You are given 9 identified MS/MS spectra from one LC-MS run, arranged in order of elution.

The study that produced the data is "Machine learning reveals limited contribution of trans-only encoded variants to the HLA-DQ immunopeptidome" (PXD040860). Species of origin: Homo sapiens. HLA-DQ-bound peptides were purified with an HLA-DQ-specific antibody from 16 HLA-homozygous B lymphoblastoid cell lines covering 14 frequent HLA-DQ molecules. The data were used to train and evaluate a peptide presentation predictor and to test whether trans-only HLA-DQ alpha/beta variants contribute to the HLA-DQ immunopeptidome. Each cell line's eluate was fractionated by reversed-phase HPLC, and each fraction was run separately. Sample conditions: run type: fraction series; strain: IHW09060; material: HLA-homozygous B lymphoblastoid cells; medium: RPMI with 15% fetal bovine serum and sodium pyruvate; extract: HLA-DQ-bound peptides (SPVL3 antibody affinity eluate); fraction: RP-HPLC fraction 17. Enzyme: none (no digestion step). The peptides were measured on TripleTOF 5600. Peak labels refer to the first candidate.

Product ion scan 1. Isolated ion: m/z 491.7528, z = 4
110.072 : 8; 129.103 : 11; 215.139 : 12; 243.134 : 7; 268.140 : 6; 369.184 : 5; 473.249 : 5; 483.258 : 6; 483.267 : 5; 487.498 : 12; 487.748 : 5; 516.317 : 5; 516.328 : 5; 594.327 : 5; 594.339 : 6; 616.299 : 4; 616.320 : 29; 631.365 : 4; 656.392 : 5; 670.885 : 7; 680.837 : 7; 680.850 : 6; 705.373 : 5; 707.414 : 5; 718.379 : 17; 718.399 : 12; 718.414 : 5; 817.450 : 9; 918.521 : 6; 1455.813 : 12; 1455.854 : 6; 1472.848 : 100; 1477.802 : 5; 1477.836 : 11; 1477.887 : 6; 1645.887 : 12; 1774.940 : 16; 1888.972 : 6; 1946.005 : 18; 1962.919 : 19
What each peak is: 268.140 -> b2, 369.184 -> b3, 594.339 -> b5, 707.414 -> b6, 670.885 -> b11^2, 1477.802 -> b12, 1645.887 -> b14, 1774.940 -> b15, 1888.972 -> b16, 817.450 -> b7-H2O, 487.498 -> p-NH3^4, 110.072 -> immonium H, 487.748 -> p-NH3^4 isotope
Top hit: [Gln->pyro-Glu]-QRTPKIQVYSRHPAENG (prob. 0.99)

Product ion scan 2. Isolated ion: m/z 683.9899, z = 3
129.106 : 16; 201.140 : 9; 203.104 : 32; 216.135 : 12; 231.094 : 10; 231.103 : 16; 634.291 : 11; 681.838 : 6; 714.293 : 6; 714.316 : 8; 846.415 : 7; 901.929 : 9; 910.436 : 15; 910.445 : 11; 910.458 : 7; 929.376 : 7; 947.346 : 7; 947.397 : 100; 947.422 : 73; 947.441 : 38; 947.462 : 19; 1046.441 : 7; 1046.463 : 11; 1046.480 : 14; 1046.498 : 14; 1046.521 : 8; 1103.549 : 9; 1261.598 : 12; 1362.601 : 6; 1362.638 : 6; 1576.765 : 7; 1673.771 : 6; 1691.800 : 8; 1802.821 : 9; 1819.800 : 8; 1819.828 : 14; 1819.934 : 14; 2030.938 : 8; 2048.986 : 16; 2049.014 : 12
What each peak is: 634.291 -> y5, 947.397 -> y8, 1046.480 -> y9, 1261.598 -> y11, 1362.638 -> y12, 681.838 -> y12^2, 1576.765 -> y14, 1691.800 -> y15, 846.415 -> y15^2, 1819.828 -> y16, 910.436 -> y16^2, 231.094 -> b2, 1103.549 -> b10, 929.376 -> y8-H2O, 1673.771 -> y15-H2O, 1802.821 -> y16-NH3, 901.929 -> y16-NH3^2, 203.104 -> a2, 216.135 -> internal SK, 714.293 -> internal PTDRED
Top hit: TEQDTITSKVPTDREDSQ (prob. 0.90)

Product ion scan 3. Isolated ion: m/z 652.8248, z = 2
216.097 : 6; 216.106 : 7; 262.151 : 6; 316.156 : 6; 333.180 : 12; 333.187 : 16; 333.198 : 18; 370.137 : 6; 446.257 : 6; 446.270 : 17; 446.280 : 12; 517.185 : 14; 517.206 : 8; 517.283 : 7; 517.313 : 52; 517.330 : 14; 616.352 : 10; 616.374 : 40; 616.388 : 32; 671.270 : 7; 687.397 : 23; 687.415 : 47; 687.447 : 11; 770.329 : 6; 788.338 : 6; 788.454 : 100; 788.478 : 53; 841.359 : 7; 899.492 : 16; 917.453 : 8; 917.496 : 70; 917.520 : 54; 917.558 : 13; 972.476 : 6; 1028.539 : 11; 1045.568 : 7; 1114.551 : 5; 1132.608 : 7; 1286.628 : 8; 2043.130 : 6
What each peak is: 262.151 -> y2, 333.187 -> y3, 446.270 -> y4, 517.313 -> y5, 616.374 -> y6, 687.415 -> y7, 788.454 -> y8, 917.496 -> y9, 1045.568 -> y10, 1132.608 -> y11, 517.185 -> b5, 788.338 -> b8, 972.476 -> b10, 316.156 -> y3-NH3, 899.492 -> y9-H2O, 1028.539 -> y10-NH3, 370.137 -> b4-H2O, 671.270 -> b7-H2O, 770.329 -> b8-H2O, 841.359 -> b9-H2O, 216.097 -> internal SQ
Top hit: GDSQETAVAIASR (prob. 0.99)

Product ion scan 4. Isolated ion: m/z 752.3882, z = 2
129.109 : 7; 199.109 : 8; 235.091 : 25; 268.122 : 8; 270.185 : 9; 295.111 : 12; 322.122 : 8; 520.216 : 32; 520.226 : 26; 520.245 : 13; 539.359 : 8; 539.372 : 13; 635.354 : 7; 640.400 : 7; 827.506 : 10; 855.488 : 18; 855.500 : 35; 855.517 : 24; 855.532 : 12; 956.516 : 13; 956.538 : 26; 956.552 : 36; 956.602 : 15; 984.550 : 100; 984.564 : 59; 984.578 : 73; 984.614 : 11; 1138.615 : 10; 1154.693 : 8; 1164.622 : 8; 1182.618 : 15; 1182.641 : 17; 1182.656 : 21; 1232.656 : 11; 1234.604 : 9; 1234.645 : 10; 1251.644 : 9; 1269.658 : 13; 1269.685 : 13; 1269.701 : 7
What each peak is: 235.091 -> y2, 322.122 -> y3, 520.226 -> y5, 1234.604 -> y11, 270.185 -> b3, 539.372 -> b5, 640.400 -> b6, 855.500 -> b8, 984.550 -> b9, 1182.641 -> b11, 1269.685 -> b12, 635.354 -> b12^2, 1164.622 -> b11-H2O, 1251.644 -> b12-H2O, 827.506 -> a8, 956.552 -> a9
Top hit: GVLLRTSQEPTSSE (prob. 0.99)

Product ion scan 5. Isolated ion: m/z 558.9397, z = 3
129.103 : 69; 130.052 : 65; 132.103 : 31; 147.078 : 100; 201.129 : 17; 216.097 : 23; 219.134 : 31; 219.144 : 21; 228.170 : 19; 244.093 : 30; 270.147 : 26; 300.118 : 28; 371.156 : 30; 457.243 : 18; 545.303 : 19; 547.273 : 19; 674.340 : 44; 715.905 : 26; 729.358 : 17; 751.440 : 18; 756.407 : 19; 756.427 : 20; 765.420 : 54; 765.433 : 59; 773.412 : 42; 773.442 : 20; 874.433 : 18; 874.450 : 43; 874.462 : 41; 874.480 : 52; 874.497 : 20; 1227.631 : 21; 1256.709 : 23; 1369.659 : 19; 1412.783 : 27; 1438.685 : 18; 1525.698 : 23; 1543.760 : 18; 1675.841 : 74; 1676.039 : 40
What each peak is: 132.103 -> y1, 219.134 -> y2, 371.156 -> b4, 1369.659 -> b15, 1543.760 -> b17, 201.129 -> y2-H2O, 1438.685 -> b16-H2O, 1525.698 -> b17-H2O
Top hit: APSDPATTTAKADAASSL (prob. 0.90)

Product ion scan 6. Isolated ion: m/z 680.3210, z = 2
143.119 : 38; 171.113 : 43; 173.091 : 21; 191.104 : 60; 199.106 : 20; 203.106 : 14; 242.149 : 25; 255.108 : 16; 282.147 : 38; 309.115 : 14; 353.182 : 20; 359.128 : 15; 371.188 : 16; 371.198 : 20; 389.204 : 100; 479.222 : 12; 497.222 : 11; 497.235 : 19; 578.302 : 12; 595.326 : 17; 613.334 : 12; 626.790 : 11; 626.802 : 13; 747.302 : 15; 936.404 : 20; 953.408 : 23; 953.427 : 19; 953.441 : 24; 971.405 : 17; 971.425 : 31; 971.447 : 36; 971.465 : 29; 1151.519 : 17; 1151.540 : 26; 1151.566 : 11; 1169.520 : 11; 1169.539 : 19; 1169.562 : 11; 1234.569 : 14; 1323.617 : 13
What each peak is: 191.104 -> y2, 389.204 -> y4, 747.302 -> y7, 171.113 -> b2, 242.149 -> b3, 613.334 -> b7, 971.447 -> b10, 1169.539 -> b12, 173.091 -> y2-H2O, 371.188 -> y4-H2O, 497.235 -> b6-NH3, 595.326 -> b7-H2O, 953.427 -> b10-H2O, 1151.540 -> b12-H2O, 143.119 -> a2, 199.106 -> internal PT, 203.106 -> internal TT
Top hit: GLANGTVNDEPTTA (prob. 0.90)

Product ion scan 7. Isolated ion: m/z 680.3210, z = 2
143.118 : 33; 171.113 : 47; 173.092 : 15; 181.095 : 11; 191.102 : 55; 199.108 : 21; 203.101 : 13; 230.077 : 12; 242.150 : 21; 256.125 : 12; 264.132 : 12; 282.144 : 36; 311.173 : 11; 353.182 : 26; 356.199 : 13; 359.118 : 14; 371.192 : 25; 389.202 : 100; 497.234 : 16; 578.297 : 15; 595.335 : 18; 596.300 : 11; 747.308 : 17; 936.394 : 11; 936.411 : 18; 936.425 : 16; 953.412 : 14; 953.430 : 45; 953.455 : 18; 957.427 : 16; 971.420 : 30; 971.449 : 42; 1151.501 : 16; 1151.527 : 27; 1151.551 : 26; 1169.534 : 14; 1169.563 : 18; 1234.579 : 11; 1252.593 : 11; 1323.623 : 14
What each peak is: 191.102 -> y2, 389.202 -> y4, 747.308 -> y7, 171.113 -> b2, 242.150 -> b3, 356.199 -> b4, 971.449 -> b10, 1169.534 -> b12, 173.092 -> y2-H2O, 371.192 -> y4-H2O, 497.234 -> b6-NH3, 595.335 -> b7-H2O, 596.300 -> b7-NH3, 953.430 -> b10-H2O, 1151.527 -> b12-H2O, 1252.593 -> b13-H2O, 143.118 -> a2, 181.095 -> internal PT-H2O, 199.108 -> internal PT, 203.101 -> internal TT, 230.077 -> internal ND, 359.118 -> internal NDE
Top hit: GLANGTVNDEPTTA (prob. 0.90)

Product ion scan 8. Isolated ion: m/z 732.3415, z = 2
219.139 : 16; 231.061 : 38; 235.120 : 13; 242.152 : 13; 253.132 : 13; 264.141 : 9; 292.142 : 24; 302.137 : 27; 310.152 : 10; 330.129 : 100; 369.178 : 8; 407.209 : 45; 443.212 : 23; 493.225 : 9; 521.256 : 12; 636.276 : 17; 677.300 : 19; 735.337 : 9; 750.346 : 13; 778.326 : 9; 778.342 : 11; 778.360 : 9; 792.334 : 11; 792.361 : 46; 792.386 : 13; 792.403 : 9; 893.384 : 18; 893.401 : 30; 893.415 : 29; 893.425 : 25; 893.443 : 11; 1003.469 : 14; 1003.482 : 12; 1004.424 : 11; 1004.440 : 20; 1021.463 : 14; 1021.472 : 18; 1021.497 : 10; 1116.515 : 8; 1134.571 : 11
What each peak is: 253.132 -> y2, 310.152 -> y3, 407.209 -> y4, 521.256 -> y5, 636.276 -> y6, 735.337 -> y7, 792.361 -> y8, 893.415 -> y9, 1021.472 -> y10, 1134.571 -> y11, 231.061 -> b2, 330.129 -> b3, 443.212 -> b4, 235.120 -> y2-H2O, 292.142 -> y3-H2O, 1003.469 -> y10-H2O, 1004.440 -> y10-NH3, 1116.515 -> y11-H2O, 302.137 -> a3, 242.152 -> internal IQ
Top hit: DDVIQTGVDNPGHP (prob. 0.99)

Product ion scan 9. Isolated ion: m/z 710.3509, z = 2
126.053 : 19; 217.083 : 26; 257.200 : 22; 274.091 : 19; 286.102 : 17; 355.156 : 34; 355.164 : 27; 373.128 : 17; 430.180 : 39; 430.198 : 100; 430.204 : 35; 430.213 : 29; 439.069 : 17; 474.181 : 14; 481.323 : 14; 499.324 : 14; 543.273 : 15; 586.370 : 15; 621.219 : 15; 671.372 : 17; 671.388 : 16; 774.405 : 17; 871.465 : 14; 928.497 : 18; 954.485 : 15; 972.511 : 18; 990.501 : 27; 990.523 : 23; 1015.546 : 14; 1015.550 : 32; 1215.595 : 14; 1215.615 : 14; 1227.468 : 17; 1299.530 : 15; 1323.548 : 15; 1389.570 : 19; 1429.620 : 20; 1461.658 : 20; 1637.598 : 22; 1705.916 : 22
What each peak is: 430.198 -> y5, 543.273 -> y6, 671.372 -> y7, 871.465 -> y9, 928.497 -> y10, 1015.546 -> y11, 217.083 -> b2, 990.501 -> b10, 1215.615 -> b13, 286.102 -> b3-H2O, 474.181 -> b5-H2O, 430.213 -> b9-H2O^2, 972.511 -> b10-H2O, 355.156 -> internal PGAE
Top hit: DTSTSGTVKIPGAEG (prob. 0.99)